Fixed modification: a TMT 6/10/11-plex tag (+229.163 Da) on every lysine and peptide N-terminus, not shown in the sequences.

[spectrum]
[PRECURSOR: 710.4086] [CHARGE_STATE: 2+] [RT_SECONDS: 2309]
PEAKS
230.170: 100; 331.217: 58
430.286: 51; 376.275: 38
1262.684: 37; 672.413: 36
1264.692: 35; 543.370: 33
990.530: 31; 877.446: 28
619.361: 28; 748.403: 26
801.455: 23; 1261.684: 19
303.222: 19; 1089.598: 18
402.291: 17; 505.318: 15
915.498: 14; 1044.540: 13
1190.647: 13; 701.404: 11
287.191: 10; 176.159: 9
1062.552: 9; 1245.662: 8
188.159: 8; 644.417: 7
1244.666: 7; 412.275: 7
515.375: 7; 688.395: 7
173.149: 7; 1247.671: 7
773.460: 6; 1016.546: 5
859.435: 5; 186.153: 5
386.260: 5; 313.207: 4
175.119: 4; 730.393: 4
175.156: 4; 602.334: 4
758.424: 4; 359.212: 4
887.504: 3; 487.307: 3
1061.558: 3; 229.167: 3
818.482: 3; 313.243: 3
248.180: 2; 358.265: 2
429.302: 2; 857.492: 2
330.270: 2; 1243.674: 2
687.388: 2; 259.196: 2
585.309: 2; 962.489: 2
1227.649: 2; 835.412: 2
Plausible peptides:
* TVLEENEK	99%
Mods: only the fixed ones
Calculated mass: 1418.8023 Da
Precursor error: +0.3 ppm
Matched intensity: 72%
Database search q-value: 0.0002
From protein: Protein nervous wreck (nwk, X2JAU8)
Position in protein: 92-99
Precursor neutral mass: 1418.803 Da
Stretches of unproven order: none
Marked peaks: 230.170 -> cleaved tag | 303.222 -> a1 | 331.217 -> b1 | 358.265 -> y1-H2O | 376.275 -> y1 | 402.291 -> a2 | 412.275 -> b2-H2O | 430.286 -> b2 | 487.307 -> y2-H2O | 505.318 -> y2 | 515.375 -> a3 | 543.370 -> b3 | 602.334 -> y3-NH3 | 619.361 -> y3 | 644.417 -> a4 | 672.413 -> b4 | 701.404 -> precursor-H2O 2+ | 730.393 -> y4-H2O | 748.403 -> y4 | 773.460 -> a5 | 801.455 -> b5 | 859.435 -> y5-H2O | 877.446 -> y5 | 887.504 -> a6 | 915.498 -> b6 | 990.530 -> y6 | 1016.546 -> a7 | 1044.540 -> b7 | 1089.598 -> y7

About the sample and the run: organism=Drosophila melanogaster. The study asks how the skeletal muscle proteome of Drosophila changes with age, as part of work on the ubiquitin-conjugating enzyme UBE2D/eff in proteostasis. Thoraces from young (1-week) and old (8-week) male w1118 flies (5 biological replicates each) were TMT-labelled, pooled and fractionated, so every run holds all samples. Conditions of this sample: run type: fraction series; strain: w1118; material: thorax (skeletal muscle), male; mixed conditions: age 1 week and 8 weeks; fraction: 5. Proteolytic enzyme: trypsin. Data were collected with HCD fragmentation on Orbitrap Fusion.